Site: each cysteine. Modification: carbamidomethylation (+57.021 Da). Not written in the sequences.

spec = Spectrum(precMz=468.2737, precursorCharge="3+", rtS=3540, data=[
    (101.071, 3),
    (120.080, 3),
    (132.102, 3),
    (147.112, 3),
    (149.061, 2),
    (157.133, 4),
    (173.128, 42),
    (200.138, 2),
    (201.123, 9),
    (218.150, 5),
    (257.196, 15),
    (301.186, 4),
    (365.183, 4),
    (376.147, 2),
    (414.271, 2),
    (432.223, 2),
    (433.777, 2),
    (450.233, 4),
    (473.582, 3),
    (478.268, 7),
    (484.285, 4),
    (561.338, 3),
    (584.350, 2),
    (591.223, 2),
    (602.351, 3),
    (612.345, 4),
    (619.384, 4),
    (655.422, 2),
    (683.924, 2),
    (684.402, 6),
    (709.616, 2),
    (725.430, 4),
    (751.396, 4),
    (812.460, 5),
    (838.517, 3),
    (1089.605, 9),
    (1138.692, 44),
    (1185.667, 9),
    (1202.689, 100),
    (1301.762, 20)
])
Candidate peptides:
1. TVLRVDQIIM(ox)AK (99%)
Mods: oxidation on M10 | Molecular formula: C61H111N17O18S | Calculated mass: 1401.8014 Da | Precursor mass error: -1.5 ppm | Explained intensity: 78% | Backbone bonds with an ion: 9 of 11 | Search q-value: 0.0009 | Taxon: Homo sapiens | Order not shown by the fragments: R4-D6
Assignments:
101.071 → Q immonium
147.112 → y1+
173.128 → a2+
200.138 → y2-H2O+
201.123 → b2+
218.150 → y2+
301.186 → y3-CH4SO+
365.183 → y3+
414.271 → y4-CH4SO+
478.268 → y4+
484.285 → int LRVD
684.402 → b6+
812.460 → b7+
1089.605 → y9+
1138.692 → y10-CH4SO+
1185.667 → b10+
1202.689 → y10+
1301.762 → y11+

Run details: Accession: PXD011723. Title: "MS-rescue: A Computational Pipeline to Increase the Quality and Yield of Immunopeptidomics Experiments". Biological source: Homo sapiens. The analysis was done without digesting the sample with a protease. Data were collected on Orbitrap Fusion Lumos.